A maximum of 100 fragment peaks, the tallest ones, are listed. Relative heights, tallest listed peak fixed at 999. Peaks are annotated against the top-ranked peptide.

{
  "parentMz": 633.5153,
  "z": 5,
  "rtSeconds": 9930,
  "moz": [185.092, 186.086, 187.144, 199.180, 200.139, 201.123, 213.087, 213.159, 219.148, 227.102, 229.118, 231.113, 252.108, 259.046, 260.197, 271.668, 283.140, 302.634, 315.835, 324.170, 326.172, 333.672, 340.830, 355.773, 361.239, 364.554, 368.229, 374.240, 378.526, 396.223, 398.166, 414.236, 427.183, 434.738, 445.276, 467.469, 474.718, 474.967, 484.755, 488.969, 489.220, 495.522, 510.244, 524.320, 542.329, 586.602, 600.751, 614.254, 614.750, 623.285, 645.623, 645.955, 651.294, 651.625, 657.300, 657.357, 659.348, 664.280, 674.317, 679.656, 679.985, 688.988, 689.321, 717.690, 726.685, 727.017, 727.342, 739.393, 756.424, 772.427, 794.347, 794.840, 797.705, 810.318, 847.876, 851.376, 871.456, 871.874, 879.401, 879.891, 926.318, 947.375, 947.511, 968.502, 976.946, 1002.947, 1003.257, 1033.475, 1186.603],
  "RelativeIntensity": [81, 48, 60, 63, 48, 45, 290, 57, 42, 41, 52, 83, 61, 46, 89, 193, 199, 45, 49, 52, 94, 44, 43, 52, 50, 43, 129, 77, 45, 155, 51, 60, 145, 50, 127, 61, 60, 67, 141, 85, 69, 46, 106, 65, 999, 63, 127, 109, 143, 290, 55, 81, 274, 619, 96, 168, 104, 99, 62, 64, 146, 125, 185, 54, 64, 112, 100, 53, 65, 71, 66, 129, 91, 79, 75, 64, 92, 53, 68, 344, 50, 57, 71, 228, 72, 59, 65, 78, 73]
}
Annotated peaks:
542.329	y5+
879.891	b16-NH3++
968.502	y9+
283.140	int PAN
271.668	y5++
657.357	y6+
396.223	int PANL
427.183	int PDVD
614.750	b11-NH3++
484.755	y9++
794.840	b14-NH3++
445.276	y4+
614.254	b11-H2O++
664.280	b12-NH3++
657.300	b18+++
326.172	int LPD
871.456	y8+
260.197	y2+
810.318	b7-NH3+
1033.475	b19-NH3++
374.240	y3+
879.401	b16-H2O++
794.347	b14-H2O++
756.424	y7+
851.376	b15-NH3++
252.108	int GHG
947.375	b8-NH3+
739.393	y7-NH3+
398.166	int DPAN
Interpretation: QFGQHNDHSGHVFNLGHGILPDVDPANLK
Match confidence: good, 90%
Modifications: none; Elemental formula: C140H207N43O42; Theoretical neutral mass: 3162.5384 Da; Matched intensity: 44%; Backbone bonds with an ion: 9 of 28; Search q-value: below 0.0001; From protein: Uroporphyrinogen decarboxylase (hemE, Q8KAW2); Species: Chlorobaculum tepidum; Measured neutral mass: 3162.540 Da; Stretches of unproven order: Q1-G18, L28-K29

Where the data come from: Derived from Chlorobaculum tepidum TLS. Sample conditions: material: whole cell lysate; time: 20 hours post incubation. Cleavage enzyme: trypsin. Fragmented by HCD.